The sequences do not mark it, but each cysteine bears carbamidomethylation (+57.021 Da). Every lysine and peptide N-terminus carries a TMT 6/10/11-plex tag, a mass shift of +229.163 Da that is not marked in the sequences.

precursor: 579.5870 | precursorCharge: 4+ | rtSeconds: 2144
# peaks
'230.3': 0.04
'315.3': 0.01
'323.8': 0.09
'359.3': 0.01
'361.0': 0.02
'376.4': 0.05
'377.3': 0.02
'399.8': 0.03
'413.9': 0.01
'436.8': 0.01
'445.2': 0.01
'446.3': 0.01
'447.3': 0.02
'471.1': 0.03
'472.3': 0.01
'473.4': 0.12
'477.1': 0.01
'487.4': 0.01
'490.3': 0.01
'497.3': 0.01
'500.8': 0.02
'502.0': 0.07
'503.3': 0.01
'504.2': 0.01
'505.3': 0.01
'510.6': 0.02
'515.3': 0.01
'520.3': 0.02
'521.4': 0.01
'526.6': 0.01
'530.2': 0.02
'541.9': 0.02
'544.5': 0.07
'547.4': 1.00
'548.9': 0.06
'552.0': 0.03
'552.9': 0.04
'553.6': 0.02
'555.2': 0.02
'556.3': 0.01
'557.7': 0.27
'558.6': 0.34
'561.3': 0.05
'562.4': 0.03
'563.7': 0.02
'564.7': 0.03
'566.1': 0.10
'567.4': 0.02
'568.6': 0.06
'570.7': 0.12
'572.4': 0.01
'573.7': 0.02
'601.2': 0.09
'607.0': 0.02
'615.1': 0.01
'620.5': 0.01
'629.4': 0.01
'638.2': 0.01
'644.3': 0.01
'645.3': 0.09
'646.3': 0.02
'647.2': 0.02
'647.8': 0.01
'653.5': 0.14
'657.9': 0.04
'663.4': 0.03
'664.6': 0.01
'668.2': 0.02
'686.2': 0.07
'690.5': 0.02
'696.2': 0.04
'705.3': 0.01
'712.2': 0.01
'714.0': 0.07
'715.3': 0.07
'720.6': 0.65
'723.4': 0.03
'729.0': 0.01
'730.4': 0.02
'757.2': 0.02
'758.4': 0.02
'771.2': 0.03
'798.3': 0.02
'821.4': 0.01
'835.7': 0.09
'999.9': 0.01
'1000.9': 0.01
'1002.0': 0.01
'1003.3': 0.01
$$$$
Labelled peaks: 376.4 (y1+ +K), 323.8 (y3++ +NR), 601.2 (y8++), 653.5 (y13+++), 473.4 (b2+ +EN), 645.3 (b4+ +GD), 502.0 (b5++ +K), 558.6 (b6++ +I), 663.4 (b8++ +PI), 714.0 (b9++ +T), 771.2 (b10++ +N), 835.7 (b11++ +E), 758.4 (y4-NH3+), 377.3 (y1+ isotope), 646.3 (b4+ isotope)
Assignment: ENGDKIPITNENRK
Estimated confidence: very strong
Elemental formula: C91[13C]12H174N25[15N]3O31
Monoisotopic mass: 2314.3213 Da
Intensity explained: 26%
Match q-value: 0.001
Protein: Ubiquitin-protein ligase E3A (UBE3A, Q05086)
Residues: 698-711
Precursor neutral mass: 2314.319 Da

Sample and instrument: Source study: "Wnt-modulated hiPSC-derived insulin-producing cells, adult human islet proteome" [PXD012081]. The biological source of the sample is Homo sapiens. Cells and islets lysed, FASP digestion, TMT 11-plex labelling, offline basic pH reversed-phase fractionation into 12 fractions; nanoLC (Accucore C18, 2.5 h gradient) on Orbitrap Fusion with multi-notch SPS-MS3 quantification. Sample conditions: run type: fraction series; material: hiPSC-derived pancreatic endocrine cells and adult pancreatic islets (mixed in TMT pool); extract: basic pH reversed-phase peptide fraction. Proteolysis was carried out with trypsin. Fragment spectra were generated by CID and measured on Orbitrap Fusion. Fragment tolerance: 0.5 m/z.